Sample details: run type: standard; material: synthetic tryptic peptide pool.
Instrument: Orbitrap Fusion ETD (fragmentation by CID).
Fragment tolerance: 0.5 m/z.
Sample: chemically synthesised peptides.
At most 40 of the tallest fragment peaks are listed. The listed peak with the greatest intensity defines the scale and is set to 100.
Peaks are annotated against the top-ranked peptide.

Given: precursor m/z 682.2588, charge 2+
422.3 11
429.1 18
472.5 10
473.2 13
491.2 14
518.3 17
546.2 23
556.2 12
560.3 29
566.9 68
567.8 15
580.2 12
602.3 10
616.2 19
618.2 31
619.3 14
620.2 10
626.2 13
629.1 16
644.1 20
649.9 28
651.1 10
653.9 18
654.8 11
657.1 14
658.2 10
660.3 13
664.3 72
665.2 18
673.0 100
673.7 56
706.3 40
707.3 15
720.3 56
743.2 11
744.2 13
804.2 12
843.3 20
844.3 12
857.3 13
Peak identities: y4 473.2, y5 560.3, b5-H2O 626.2, b5 644.1, precursor-H2O^2 673.0, y6 720.3, b6 804.2, y7 857.3
Best match: C[Pyro-carbamidomethyl]EFSHC[Carbamidomethyl]SNSPR (possible, 60%)
Observed mass: 1362.503 Da